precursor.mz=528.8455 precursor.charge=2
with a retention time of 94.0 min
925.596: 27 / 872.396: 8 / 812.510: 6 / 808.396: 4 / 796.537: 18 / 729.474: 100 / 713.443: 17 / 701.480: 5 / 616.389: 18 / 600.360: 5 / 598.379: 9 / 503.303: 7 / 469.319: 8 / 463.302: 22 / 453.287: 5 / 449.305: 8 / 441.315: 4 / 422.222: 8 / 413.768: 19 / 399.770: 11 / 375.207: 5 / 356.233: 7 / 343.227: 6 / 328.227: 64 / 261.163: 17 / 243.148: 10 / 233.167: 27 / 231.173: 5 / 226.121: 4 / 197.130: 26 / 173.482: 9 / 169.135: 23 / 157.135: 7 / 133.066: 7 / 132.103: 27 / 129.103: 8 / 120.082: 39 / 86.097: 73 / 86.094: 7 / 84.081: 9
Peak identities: {"132.103": "y1 +L", "231.173": "y2 +V", "328.227": "y3 +P", "441.315": "y4 +I", "796.537": "y7 +NKL", "261.163": "b2 +FL", "375.207": "b3 +N", "503.303": "b4 +K", "616.389": "b5 +L", "729.474": "b6 +I", "413.768": "b7^2 +P", "925.596": "b8 +V", "463.302": "b8^2", "598.379": "b5-18", "356.233": "b6-18^2", "233.167": "a2", "701.480": "a6", "169.135": "int PV-28", "197.130": "int PV", "243.148": "int NK", "469.319": "int LNKL", "84.081": "imm. K-17", "86.097": "imm. L/I", "120.082": "imm. F"}
Top hit: FLNKLIPVL
Posterior probability: 0.99
PTMs: none
Molecular formula: C53H89N11O11
Calculated mass: 1055.6743 Da
Intensity explained: 83%
Backbone bonds with an ion: 7 of 8
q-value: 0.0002
From protein: Up-regulator of cell proliferation (URGCP, Q8TCY9)
Protein's organism: Homo sapiens

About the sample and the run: The sample was taken from Homo sapiens. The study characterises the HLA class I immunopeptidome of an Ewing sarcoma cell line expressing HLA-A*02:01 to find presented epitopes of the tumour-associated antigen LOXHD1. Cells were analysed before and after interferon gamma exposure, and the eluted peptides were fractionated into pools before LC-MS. Sample conditions: run type: fraction series; strain: SK-N-MC expressing HLA-A*02:01; material: cells; health: Ewing sarcoma; treatment: interferon gamma; dose: 100 IU/mL; time: 24 h; extract: HLA class I peptides (bb7.2 immunoprecipitation); fraction: 1. The workflow contained no protease digestion step. These are HCD spectra acquired on Orbitrap Fusion.